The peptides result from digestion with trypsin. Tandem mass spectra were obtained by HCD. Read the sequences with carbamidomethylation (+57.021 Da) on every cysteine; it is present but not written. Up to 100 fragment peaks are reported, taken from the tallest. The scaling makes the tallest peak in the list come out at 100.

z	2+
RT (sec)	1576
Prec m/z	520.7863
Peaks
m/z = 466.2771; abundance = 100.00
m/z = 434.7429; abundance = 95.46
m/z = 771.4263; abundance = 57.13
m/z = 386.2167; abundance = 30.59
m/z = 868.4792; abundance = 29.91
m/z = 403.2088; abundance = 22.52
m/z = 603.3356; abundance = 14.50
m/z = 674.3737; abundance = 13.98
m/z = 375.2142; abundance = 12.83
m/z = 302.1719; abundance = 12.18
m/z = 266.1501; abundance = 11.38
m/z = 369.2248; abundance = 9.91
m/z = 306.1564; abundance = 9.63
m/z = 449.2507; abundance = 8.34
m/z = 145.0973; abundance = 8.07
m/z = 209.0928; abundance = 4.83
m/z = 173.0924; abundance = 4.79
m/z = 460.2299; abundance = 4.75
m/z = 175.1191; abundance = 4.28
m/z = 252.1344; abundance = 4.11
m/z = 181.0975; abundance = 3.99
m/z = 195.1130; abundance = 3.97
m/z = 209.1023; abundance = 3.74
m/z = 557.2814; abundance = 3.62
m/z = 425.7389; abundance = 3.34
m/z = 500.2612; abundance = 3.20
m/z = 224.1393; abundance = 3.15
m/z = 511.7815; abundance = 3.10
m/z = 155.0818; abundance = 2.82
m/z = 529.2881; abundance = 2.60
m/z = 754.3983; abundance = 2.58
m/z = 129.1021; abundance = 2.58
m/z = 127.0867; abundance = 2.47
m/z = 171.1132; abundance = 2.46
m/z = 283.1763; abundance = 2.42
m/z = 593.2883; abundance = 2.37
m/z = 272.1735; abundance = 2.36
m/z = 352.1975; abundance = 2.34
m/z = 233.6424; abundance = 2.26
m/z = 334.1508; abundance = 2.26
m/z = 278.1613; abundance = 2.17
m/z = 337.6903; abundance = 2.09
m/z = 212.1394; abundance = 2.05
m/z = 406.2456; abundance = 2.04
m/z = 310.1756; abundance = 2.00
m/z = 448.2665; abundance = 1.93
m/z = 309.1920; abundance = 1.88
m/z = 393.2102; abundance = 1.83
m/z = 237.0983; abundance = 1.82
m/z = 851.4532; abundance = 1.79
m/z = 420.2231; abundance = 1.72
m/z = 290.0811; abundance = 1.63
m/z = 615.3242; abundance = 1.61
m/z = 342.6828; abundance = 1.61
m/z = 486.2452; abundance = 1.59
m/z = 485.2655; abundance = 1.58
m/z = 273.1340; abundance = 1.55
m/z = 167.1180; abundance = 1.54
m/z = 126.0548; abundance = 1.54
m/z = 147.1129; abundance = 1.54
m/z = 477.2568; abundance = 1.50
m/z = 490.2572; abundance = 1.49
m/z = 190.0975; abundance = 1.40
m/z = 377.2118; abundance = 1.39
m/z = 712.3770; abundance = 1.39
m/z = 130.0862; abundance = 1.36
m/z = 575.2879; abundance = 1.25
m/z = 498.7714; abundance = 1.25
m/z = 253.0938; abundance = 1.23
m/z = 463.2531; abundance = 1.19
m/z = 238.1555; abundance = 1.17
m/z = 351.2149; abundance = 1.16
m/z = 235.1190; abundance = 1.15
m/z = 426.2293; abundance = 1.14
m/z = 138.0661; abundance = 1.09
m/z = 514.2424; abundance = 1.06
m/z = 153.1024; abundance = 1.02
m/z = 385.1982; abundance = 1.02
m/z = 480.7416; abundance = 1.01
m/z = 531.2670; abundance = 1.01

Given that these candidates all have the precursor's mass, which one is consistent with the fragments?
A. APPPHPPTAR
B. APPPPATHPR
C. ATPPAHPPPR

The answer is ATPPAHPPPR, option C.

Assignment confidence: 99%
Ion assignments: 466.2771 (y4), 434.7429 (y8^2), 771.4263 (y7), 386.2167 (y7^2), 868.4792 (y8), 403.2088 (PPAH internal), 603.3356 (y5), 674.3737 (y6), 302.1719 (y5^2), 266.1501 (PPA internal), 369.2248 (y3), 306.1564 (PAH internal), 449.2507 (y4-NH3), 145.0973 (a2), 173.0924 (b2), 175.1191 (y1), 252.1344 (b3-H2O), 195.1130 (PP internal), 209.1023 (AH internal), 557.2814 (b6-H2O), 500.2612 (PPAHP internal), 511.7815 (parent-H2O^2), 155.0818 (b2-H2O), 754.3983 (y7-NH3), 272.1735 (y2), 352.1975 (y3-NH3), 337.6903 (y6^2), 448.2665 (y4-H2O), 851.4532 (y8-NH3), 420.2231 (b5-H2O), 485.2655 (y9^2), 167.1180 (PP-CO internal), 575.2879 (b6), 351.2149 (y3-H2O), 235.1190 (HP internal), 426.2293 (y8-NH3^2)